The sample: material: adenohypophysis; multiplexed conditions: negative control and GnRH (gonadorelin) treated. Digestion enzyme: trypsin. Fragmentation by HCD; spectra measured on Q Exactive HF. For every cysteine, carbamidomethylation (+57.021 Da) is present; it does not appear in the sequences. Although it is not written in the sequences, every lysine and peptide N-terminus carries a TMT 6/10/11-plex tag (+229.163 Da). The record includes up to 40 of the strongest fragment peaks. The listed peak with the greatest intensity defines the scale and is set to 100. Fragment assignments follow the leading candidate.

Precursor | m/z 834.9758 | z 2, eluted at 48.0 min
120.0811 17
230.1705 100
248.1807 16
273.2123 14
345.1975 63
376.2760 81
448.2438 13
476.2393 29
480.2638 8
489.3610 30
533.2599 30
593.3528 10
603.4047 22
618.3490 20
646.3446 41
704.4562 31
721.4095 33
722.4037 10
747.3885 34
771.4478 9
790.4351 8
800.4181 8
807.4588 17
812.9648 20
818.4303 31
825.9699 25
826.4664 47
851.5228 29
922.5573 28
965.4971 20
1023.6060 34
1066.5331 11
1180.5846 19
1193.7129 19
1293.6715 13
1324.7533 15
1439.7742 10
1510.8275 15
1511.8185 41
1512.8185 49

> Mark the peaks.
376.28 [y1 +K], 489.36 [y2 +L], 603.40 [y3 +N], 704.46 [y4 +T], 851.52 [y5 +F], 922.56 [y6 +A], 1023.61 [y7 +T], 1193.71 [y9 +GL], 1324.75 [y10 +M], 345.20 [b1 +D], 476.24 [b2 +M], 533.26 [b3 +G], 646.34 [b4 +L], 747.39 [b5 +T], 818.43 [b6 +A], 965.50 [b7 +F], 1180.58 [b9 +TN], 1293.67 [b10 +L], 800.42 [b6-H2O], 448.24 [a2], 618.35 [a4], 790.44 [a6], 825.97 [parent-H2O++], 826.47 [parent-NH3++], 120.08 [immonium F], 230.17 [tag ion]

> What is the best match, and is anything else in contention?
DMGLTAFTNLK
Confidence in the match: secure, 99%

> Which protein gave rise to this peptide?
Murinoglobulin-1 (Mug1, Q03626), residues 672 to 682 (not unique: other genes encoding it, 1).

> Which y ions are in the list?
y1, y2, y3, y4, y5, y6, y7, y9 and y10.

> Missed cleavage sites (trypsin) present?
No.

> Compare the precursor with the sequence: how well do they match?
From the calculated m/z, 834.9734, an error of +2.9 ppm follows.